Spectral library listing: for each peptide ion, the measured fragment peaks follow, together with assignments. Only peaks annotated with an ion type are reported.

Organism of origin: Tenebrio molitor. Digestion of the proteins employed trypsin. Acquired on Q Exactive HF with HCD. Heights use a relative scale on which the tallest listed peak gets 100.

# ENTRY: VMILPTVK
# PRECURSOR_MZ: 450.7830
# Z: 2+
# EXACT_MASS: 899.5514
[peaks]
129.10   39 y1-H2O; 130.09   10 y1-NH3; 147.11   18 y1; 203.12   86 a2; 231.12   31 b2;
246.18   15 y2; 280.17   17 internal PTV-H2O; 298.18   9 internal PTV; 329.22   4 y3-H2O; 347.23   6 y3;
426.27   18 y4-H2O; 444.28   100 y4; 539.36   5 y5-H2O; 557.37   30 y5; 670.45   46 y6;
801.49   15 y7
P(correct): 99%

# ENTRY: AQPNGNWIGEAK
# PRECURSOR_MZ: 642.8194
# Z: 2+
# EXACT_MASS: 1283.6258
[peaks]
129.10   100 y1-H2O; 130.09   34 y1-NH3; 147.11   52 y1; 183.08   37 b2-NH3; 200.10   42 b2;
200.14   68 y2-H2O; 218.15   16 y2; 404.21   16 y4; 517.30   16 y5; 543.27   31 y10++;
703.38   11 y6; 874.44   22 y8; 988.49   20 y9; 1085.54   54 y10
P(correct): 99%

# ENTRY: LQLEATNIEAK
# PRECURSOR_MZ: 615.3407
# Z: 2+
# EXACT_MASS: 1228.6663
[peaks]
129.10   43 y1-H2O; 130.09   14 y1-NH3; 147.11   23 y1; 200.14   8 y2-H2O; 214.15   13 a2;
218.15   22 y2; 225.12   34 b2-NH3; 242.15   100 b2; 329.18   13 y3-H2O; 347.19   11 y3;
355.23   9 b3; 549.80   12 y10-H2O++; 574.32   11 y5; 675.37   20 y6; 746.40   32 y7;
857.43   7 y8-H2O; 875.45   37 y8; 988.53   74 y9; 1099.55   12 y10-NH3
P(correct): 99%

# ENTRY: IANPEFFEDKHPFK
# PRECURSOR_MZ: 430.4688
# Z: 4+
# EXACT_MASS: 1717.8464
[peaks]
110.07   20 imm. H; 120.08   100 imm. F; 129.10   56 y1-H2O; 130.09   41 y1-NH3; 147.11   67 y1;
157.13   41 a2; 185.13   25 b2; 294.18   7 y2; 299.17   12 b3; 391.23   22 y3;
597.80   6 y9++; 900.46   6 y7
P(correct): 99%

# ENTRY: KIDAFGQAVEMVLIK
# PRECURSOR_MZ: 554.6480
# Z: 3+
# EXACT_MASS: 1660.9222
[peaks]
120.08   100 imm. F; 129.10   35 y1-H2O; 130.09   11 y1-NH3; 147.11   21 y1; 187.14   10 y3++;
260.20   9 y2; 360.16   9 internal VEM; 373.28   9 y3; 473.24   8 internal EMVL; 575.32   8 b5;
603.39   7 y5; 732.43   22 y6; 760.40   13 b7; 902.53   6 y8
P(correct): 99%